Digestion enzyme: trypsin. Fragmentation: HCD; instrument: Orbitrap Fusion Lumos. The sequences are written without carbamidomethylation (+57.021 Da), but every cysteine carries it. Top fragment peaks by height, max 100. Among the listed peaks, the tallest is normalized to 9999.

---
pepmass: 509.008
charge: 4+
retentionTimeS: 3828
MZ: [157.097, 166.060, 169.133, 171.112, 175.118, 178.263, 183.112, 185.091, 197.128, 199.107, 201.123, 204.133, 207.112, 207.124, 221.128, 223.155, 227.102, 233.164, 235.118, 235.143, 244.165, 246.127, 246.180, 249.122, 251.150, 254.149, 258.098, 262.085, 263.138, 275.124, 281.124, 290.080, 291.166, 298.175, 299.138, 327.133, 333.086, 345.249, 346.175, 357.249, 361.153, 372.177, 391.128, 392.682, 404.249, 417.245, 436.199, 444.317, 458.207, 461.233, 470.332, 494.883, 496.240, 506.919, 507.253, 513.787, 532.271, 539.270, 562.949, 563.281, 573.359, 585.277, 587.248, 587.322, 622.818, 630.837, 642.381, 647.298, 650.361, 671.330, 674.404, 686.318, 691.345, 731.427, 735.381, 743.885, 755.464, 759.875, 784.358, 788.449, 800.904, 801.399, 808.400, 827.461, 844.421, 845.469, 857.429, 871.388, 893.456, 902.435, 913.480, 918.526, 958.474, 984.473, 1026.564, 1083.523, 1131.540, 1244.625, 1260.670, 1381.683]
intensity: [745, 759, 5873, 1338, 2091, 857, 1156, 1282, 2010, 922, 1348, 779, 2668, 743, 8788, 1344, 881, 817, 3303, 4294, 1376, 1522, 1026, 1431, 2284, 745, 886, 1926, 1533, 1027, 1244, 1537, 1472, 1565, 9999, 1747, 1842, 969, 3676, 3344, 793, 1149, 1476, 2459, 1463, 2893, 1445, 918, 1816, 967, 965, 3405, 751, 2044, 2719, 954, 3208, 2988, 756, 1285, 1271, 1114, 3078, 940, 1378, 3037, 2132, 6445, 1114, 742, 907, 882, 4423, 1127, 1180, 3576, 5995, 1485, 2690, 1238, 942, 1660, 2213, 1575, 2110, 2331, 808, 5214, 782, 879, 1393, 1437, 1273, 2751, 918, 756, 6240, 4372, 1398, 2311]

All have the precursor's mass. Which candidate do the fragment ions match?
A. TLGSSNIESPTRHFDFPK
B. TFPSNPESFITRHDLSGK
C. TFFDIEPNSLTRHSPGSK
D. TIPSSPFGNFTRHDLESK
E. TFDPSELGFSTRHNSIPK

Answer: B (TFPSNPESFITRHDLSGK).

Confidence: confident, 99%
Ion assignments: 204.133 = y2, 221.128 = a2, 249.122 = b2, 291.166 = y3, 346.175 = b3, 404.249 = y4, 513.787 = y9^2, 563.281 = y15^3, 587.322 = y10^2, 630.837 = y11^2, 743.885 = y13^2, 800.904 = y14^2, 801.399 = y14^2+i, 844.421 = y15^2, 913.480 = y8, 1026.564 = y9, 1260.670 = y11